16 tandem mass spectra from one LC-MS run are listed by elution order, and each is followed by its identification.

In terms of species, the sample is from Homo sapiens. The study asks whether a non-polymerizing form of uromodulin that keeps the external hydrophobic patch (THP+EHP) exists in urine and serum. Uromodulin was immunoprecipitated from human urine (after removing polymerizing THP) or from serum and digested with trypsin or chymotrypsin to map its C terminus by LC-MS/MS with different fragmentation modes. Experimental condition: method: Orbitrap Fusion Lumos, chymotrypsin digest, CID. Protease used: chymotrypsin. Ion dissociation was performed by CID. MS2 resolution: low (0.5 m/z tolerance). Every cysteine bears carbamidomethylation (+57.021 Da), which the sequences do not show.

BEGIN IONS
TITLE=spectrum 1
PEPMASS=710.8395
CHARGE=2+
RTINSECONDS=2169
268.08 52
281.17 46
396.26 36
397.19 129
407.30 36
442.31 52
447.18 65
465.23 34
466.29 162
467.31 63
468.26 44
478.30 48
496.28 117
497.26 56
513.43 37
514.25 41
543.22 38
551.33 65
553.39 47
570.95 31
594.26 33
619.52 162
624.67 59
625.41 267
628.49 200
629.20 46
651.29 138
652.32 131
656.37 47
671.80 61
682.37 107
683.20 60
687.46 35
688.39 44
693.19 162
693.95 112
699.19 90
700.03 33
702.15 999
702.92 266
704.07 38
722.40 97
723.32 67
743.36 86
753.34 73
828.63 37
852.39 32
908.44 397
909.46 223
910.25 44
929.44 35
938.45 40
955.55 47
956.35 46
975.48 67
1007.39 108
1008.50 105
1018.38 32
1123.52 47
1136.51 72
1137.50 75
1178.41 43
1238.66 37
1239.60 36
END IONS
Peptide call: QGVEVGEAGQGKDF (99%)
Elemental formula: C60H93N17O23
Theoretical neutral mass: 1419.6630 Da
Ions assigned: 268.08: b3-NH3 | 281.17: y2 | 396.26: b4-H2O | 397.19: b4-NH3 | 466.29: y4 | 467.31: y4 isotope | 496.28: b5-NH3 | 513.43: b5 | 553.39: b6-NH3 | 594.26: y5 | 628.49: b13++ | 651.29: y6 | 682.37: b7-NH3 | 683.20: b7-NH3 isotope | 699.19: b7 | 700.03: b7 isotope | 702.15: precursor-H2O++ | 722.40: y7 | 753.34: b8-NH3 | 908.44: y9 | 909.46: y9 isotope | 938.45: b10-NH3 | 955.55: b10 | 1007.39: y10 | 1123.52: b12-NH3 | 1136.51: y11 | 1238.66: b13-NH3 | 1239.60: b13-NH3 isotope

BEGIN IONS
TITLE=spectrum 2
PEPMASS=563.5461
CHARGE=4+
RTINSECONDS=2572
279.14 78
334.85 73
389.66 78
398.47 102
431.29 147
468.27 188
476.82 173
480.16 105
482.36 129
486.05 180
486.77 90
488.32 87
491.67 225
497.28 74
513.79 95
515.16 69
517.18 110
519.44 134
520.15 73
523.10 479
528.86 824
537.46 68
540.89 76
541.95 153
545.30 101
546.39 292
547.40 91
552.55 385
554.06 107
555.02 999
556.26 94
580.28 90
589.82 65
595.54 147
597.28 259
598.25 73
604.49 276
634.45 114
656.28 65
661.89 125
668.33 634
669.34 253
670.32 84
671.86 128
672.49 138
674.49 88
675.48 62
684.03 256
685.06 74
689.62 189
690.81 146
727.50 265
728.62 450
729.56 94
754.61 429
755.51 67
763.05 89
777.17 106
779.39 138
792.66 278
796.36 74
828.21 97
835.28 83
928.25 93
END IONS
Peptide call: GKDLMEKVKSPELQAEAKSY (99%)
Elemental formula: C98H163N25O33S
Theoretical neutral mass: 2250.1566 Da
Ions assigned: 334.85: y6++ | 468.27: y4 | 528.86: b14+++ | 545.30: b5 | 552.55: b15+++ | 580.28: y5-NH3 | 597.28: y5 | 598.25: y5 isotope | 656.28: b6-H2O | 668.33: y6 | 669.34: y6 isotope | 671.86: b12++ | 674.49: b6 | 728.62: b13++ | 779.39: y7-NH3 | 792.66: b14++ | 796.36: y7 | 828.21: b15++ | 928.25: b17++

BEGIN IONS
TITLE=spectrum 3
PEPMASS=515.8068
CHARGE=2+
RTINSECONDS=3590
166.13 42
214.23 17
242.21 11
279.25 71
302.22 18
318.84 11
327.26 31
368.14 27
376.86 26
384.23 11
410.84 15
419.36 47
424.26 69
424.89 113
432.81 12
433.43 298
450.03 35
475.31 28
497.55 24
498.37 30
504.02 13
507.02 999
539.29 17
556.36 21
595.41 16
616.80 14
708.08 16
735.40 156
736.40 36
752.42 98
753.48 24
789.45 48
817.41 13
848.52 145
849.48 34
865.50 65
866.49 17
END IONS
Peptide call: QLSRAPVIF (98%)
Elemental formula: C48H79N13O12
Theoretical neutral mass: 1029.5971 Da
Ions assigned: 166.13: y1 | 242.21: b2 | 279.25: y2 | 327.26: b6++ | 376.86: b7++ | 433.43: b8++ | 475.31: y4 | 507.02: precursor-H2O++ | 556.36: b5 | 735.40: b7-NH3 | 736.40: b7-NH3 isotope | 752.42: b7 | 753.48: b7 isotope | 789.45: y7 | 848.52: b8-NH3 | 849.48: b8-NH3 isotope | 865.50: b8 | 866.49: b8 isotope

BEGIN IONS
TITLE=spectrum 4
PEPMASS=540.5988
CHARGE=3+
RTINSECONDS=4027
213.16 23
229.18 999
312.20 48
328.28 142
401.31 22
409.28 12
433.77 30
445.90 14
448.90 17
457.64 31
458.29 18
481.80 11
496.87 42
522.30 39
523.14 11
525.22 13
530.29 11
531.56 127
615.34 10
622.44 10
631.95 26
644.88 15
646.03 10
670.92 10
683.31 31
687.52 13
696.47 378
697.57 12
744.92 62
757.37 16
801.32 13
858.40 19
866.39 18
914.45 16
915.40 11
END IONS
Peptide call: HHGLAVFQDEGAEPL (90%)
Elemental formula: C72H106N20O23
Theoretical neutral mass: 1618.7740 Da
Ions assigned: 229.18: y2 | 631.95: b12++ | 696.47: b13++ | 744.92: b14++

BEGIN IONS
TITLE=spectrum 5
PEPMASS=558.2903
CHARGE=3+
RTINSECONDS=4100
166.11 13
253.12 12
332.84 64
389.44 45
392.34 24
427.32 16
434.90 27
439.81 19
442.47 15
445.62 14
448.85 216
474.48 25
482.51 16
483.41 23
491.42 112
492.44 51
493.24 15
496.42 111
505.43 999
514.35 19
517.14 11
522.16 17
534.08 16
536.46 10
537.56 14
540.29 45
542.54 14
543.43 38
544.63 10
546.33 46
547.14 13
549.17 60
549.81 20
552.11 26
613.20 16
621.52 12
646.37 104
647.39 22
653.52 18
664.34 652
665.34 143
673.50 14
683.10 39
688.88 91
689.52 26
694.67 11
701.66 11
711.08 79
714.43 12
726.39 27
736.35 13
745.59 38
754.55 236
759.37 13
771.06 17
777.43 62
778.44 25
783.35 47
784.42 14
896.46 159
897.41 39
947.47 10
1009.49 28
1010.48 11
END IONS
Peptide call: THTSGEIGLLPKADSF (99%)
Elemental formula: C74H117N19O25
Theoretical neutral mass: 1671.8468 Da
Ions assigned: 332.84: y6++ | 389.44: y7++ | 392.34: b8++ | 448.85: b9++ | 496.42: b10-H2O++ | 505.43: b10++ | 646.37: y6-H2O | 664.34: y6 | 665.34: y6 isotope | 711.08: b14++ | 726.39: b7 | 745.59: b15-H2O++ | 754.55: b15++ | 777.43: y7 | 778.44: y7 isotope | 783.35: b8 | 784.42: b8 isotope | 896.46: b9 | 897.41: b9 isotope | 1009.49: b10 | 1010.48: b10 isotope

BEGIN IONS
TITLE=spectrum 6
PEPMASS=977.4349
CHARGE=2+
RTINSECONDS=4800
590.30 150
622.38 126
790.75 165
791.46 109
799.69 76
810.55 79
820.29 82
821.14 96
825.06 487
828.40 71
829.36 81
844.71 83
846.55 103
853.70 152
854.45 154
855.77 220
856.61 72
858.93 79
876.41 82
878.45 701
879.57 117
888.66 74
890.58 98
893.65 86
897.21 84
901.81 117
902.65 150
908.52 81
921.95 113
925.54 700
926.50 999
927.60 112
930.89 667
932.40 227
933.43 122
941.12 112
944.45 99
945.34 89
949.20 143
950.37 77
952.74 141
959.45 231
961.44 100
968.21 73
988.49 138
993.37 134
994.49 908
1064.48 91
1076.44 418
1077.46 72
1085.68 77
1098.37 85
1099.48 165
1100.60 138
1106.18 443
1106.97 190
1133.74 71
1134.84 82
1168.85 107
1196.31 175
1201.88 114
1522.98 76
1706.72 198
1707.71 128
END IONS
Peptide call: ALQFGEEDADPGAM[Oxidation]SRPF (85%)
Elemental formula: C84H124N22O30S
Theoretical neutral mass: 1952.8574 Da
Ions assigned: 590.30: y11++ | 846.55: b16++ | 878.45: y8 | 879.57: y8 isotope | 890.58: b8 | 944.45: b9-NH3 | 961.44: b9 | 993.37: y9 | 1064.48: y10 | 1076.44: b10 | 1077.46: b10 isotope

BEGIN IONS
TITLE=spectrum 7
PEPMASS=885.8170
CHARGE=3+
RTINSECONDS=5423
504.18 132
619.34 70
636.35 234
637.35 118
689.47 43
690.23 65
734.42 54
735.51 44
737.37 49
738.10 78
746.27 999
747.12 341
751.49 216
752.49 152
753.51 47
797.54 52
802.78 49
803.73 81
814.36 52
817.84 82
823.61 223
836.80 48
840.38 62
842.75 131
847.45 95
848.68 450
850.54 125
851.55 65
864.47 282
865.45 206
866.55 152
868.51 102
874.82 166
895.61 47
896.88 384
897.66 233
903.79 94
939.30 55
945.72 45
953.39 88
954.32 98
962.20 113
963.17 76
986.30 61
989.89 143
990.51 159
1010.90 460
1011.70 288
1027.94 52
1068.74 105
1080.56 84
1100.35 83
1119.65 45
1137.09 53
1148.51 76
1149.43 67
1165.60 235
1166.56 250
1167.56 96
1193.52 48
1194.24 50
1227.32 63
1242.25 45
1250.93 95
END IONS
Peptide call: RNLHDLDVSDNQLERVPPVIRGL (99%)
Elemental formula: C114H191N37O36
Theoretical neutral mass: 2654.4252 Da
Ions assigned: 619.34: b5-NH3 | 636.35: b5 | 637.35: b5 isotope | 746.27: y13++ | 751.49: y7 | 803.73: y14++ | 847.45: b7-NH3 or y15++ | 850.54: y8 | 851.55: y8 isotope | 864.47: b7 | 896.88: y16++ | 903.79: b15++ | 954.32: y17++ | 1010.90: y18++ | 1148.51: b10-NH3 | 1149.43: b10-NH3 isotope | 1165.60: b10

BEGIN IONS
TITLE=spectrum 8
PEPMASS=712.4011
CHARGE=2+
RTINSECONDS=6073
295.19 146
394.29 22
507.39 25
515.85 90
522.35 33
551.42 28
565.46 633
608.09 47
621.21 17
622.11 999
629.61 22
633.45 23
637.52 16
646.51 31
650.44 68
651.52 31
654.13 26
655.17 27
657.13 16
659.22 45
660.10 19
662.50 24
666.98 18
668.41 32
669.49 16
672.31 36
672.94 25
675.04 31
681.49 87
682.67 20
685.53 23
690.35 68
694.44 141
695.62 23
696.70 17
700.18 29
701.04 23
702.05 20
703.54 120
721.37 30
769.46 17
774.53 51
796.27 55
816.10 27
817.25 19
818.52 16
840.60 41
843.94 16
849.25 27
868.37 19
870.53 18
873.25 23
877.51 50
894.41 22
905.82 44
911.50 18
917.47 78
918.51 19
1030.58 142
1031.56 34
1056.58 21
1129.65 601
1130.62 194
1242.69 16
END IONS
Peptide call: [Gln->pyro-Glu]-QQKPGQAPVLVIY (99%)
Elemental formula: C67H106N16O18
Theoretical neutral mass: 1422.7871 Da
Ions assigned: 295.19: y2 | 394.29: y3 | 507.39: y4 | 515.85: b10++ | 522.35: b5 | 565.46: b11++ | 622.11: b12++ | 633.45: b6-NH3 | 650.44: b6 | 651.52: b6 isotope | 721.37: b7 | 774.53: y7 | 917.47: b9 | 918.51: b9 isotope | 1030.58: b10 | 1031.56: b10 isotope | 1056.58: y10 | 1129.65: b11 | 1130.62: b11 isotope

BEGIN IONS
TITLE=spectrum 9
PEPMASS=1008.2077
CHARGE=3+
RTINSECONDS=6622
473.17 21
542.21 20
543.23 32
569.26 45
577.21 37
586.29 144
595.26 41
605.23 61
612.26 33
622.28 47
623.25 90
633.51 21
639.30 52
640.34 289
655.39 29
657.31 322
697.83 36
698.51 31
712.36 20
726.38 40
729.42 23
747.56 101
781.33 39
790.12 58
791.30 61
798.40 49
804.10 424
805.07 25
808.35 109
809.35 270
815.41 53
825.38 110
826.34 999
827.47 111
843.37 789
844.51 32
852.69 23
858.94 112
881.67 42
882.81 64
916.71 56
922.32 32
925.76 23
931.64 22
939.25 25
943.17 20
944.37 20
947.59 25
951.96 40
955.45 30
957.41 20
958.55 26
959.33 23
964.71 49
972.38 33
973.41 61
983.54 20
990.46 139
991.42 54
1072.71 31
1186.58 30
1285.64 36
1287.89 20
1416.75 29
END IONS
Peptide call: [Gln->pyro-Glu]-QVRANSAGATRAVEVLPKAGALNSNDAFVL (90%)
Elemental formula: C131H216N40O42
Theoretical neutral mass: 3021.5996 Da
Ions assigned: 622.28: b6-NH3 | 639.30: b6 | 747.56: b15++ | 804.10: b16++ | 843.37: b17-H2O++ | 858.94: b26+++ | 916.71: b18++ | 1072.71: b22++ | 1287.89: b26++ | 1416.75: y14

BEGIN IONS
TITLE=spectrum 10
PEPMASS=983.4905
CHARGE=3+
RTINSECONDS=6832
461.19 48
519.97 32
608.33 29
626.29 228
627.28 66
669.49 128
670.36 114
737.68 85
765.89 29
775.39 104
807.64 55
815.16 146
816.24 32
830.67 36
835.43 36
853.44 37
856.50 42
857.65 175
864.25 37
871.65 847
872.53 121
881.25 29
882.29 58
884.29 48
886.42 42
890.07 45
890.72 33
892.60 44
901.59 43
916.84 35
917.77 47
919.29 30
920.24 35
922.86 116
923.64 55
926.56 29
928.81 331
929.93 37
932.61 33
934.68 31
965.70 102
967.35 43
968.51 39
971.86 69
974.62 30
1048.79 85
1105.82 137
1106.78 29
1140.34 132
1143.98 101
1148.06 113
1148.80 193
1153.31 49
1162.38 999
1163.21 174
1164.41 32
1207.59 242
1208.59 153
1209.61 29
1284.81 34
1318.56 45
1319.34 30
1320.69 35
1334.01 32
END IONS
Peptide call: RGTEPEPRDGIEPGHIPGTVNIPFTDF (90%)
Elemental formula: C131H198N36O42
Theoretical neutral mass: 2947.4464 Da
Ions assigned: 626.29: y5 | 627.28: y5 isotope | 669.49: b12++ | 737.68: b21+++ or b14-H2O++ | 775.39: b22+++ | 815.16: b15++ | 835.43: y7-H2O | 853.44: y7 | 871.65: b16++ | 928.81: b26+++ | 1048.79: b20++ | 1105.82: b21++ | 1140.34: y21++ | 1162.38: b22++ | 1207.59: y11

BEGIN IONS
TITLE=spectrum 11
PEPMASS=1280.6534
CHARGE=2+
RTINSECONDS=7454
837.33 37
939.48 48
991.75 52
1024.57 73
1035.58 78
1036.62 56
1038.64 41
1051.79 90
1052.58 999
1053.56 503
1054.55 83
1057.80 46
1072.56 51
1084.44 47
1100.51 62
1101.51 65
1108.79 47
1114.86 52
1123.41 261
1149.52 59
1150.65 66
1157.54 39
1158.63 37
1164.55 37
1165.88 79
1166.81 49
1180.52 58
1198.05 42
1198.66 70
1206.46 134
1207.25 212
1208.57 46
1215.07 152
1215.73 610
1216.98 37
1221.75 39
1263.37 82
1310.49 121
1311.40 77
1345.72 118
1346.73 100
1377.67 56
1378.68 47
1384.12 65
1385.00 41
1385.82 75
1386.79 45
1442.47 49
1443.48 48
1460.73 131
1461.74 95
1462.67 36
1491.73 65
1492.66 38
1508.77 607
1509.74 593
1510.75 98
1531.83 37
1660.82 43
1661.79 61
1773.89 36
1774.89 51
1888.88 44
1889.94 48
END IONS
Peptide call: NSNPELRQLPPVDAELDNVNNVL (99%)
Elemental formula: C109H178N32O39
Theoretical neutral mass: 2559.2929 Da
Ions assigned: 939.48: b8 | 1024.57: a9 | 1035.58: b9-NH3 | 1036.62: b9-NH3 isotope | 1051.79: b19++ | 1052.58: b9 | 1053.56: b9 isotope | 1100.51: y10 | 1123.41: y20++ | 1149.52: b10 | 1198.66: y11-NH3 | 1215.73: y11 | 1345.72: b12 | 1346.73: b12 isotope | 1460.73: b13 | 1461.74: b13 isotope | 1491.73: y14-NH3 | 1492.66: y14-NH3 isotope | 1508.77: y14 | 1509.74: y14 isotope | 1531.83: b14 | 1660.82: b15 | 1773.89: b16 | 1888.88: b17 | 1889.94: b17 isotope

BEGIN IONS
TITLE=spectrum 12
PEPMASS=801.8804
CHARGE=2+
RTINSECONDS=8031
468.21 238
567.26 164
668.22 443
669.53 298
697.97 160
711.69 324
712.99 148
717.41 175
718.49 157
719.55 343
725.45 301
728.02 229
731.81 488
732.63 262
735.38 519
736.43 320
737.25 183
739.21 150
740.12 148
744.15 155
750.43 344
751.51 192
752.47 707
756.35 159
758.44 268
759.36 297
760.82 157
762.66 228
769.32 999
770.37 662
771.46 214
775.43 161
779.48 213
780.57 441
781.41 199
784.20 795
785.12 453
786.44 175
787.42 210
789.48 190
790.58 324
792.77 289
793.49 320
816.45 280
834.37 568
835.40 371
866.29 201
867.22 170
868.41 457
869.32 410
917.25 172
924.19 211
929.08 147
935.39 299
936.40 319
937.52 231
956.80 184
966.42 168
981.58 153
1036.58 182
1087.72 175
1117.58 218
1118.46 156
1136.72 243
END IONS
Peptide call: TFEEDIVTTVQASY (90%)
Elemental formula: C71H107N15O27
Theoretical neutral mass: 1601.7461 Da
Ions assigned: 468.21: y4 | 567.26: y5 | 668.22: y6 | 735.38: b6 | 736.43: b6 isotope | 769.32: y7 | 792.77: precursor-H2O++ | 834.37: b7 | 835.40: b7 isotope | 868.41: y8 | 935.39: b8 | 981.58: y9 | 1036.58: b9 | 1117.58: b10-H2O | 1118.46: b10-H2O isotope

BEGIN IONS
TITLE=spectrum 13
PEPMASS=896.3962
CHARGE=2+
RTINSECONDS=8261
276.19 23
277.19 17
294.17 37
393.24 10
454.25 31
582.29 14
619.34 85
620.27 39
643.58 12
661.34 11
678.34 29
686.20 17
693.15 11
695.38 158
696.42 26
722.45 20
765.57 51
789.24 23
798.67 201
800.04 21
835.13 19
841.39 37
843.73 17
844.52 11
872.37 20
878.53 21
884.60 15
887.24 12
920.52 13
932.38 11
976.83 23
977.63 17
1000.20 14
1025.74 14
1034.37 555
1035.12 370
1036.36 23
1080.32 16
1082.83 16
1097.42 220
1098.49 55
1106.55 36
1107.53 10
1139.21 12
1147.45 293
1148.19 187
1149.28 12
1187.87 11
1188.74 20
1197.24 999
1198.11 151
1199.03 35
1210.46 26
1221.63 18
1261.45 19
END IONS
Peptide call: NIPEQLPQWDMCNF (90%)
Elemental formula: C79H114N20O24S2
Theoretical neutral mass: 1790.7756 Da
Ions assigned: 454.25: b4 | 678.34: b6-NH3 | 686.20: y5 | 695.38: b6 | 696.42: b6 isotope | 920.52: b8 | 1097.42: y8 | 1098.49: y8 isotope | 1106.55: b9 | 1107.53: b9 isotope | 1210.46: y9 | 1221.63: b10

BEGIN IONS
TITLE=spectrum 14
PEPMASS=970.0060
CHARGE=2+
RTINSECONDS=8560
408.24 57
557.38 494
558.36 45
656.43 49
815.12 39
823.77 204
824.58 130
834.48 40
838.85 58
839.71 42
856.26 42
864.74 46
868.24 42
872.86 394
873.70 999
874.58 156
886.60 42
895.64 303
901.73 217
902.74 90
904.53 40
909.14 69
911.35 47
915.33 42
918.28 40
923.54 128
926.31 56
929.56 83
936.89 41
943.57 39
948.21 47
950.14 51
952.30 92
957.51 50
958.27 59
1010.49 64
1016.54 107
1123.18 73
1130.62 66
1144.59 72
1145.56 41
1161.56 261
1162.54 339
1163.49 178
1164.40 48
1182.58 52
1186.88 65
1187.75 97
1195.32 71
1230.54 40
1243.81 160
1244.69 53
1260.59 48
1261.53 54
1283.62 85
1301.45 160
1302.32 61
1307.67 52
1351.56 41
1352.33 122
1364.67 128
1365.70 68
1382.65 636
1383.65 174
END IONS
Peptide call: NLPAAIEDVSGDTVPQSIL (90%)
Elemental formula: C84H139N21O31
Theoretical neutral mass: 1937.9946 Da
Ions assigned: 557.38: y5 | 558.36: y5 isotope | 656.43: y6 | 923.54: b9 | 929.56: y9 | 1010.49: b10 | 1016.54: y10 | 1182.58: b12 | 1283.62: b13 | 1364.67: b14-H2O | 1382.65: b14 | 1383.65: b14 isotope

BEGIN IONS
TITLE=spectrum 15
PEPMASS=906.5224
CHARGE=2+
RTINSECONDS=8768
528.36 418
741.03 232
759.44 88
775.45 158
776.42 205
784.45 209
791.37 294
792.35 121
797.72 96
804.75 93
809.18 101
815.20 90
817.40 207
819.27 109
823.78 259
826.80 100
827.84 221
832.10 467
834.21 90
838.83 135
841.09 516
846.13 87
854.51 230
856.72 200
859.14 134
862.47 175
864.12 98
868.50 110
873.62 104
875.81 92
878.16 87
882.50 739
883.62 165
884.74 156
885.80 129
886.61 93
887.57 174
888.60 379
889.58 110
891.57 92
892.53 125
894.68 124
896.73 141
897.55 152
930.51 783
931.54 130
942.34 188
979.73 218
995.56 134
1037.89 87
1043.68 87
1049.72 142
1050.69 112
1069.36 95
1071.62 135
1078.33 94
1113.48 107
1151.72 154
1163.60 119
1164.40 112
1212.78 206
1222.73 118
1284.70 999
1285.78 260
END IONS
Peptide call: SFNQIARLPSGLPVSLL (99%)
Elemental formula: C83H138N22O23
Theoretical neutral mass: 1811.0305 Da
Ions assigned: 528.36: y5 | 817.40: b7 | 841.09: b16++ | 882.50: y9 | 883.62: y9 isotope | 897.55: precursor-H2O++ | 930.51: b8 | 931.54: b8 isotope | 995.56: y10 | 1151.72: y11 | 1222.73: y12 | 1284.70: b12 | 1285.78: b12 isotope

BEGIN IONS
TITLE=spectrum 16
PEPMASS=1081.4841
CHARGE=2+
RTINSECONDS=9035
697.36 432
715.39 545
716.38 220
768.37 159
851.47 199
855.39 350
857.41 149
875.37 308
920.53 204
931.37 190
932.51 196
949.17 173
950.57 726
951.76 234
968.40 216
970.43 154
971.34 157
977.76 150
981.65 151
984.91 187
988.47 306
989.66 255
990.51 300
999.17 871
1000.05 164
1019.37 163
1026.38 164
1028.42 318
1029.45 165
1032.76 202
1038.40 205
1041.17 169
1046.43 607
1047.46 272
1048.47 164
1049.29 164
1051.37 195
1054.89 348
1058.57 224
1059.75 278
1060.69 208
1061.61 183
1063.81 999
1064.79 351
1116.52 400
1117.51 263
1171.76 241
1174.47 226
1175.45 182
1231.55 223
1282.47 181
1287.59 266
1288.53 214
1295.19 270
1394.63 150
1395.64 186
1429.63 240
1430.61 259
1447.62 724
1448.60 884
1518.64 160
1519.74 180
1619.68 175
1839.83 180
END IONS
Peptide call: EAISAATACLQDYTDDLGTF (90%)
Elemental formula: C92H140N22O36S
Theoretical neutral mass: 2160.9521 Da
Ions assigned: 697.36: b8-H2O | 715.39: b8 | 716.38: b8 isotope | 768.37: y7 | 857.41: b9-H2O | 875.37: b9 | 931.37: y8 | 970.43: b10-H2O | 988.47: b10 | 1028.42: y9-H2O | 1029.45: y9-H2O isotope | 1046.43: y9 | 1047.46: y9 isotope | 1116.52: b11 | 1117.51: b11 isotope | 1174.47: y10 | 1175.45: y10 isotope | 1231.55: b12 | 1287.59: y11 | 1288.53: y11 isotope | 1394.63: b13 | 1429.63: y12-H2O | 1430.61: y12-NH3 | 1447.62: y12 | 1518.64: y13 | 1519.74: y13 isotope | 1619.68: y14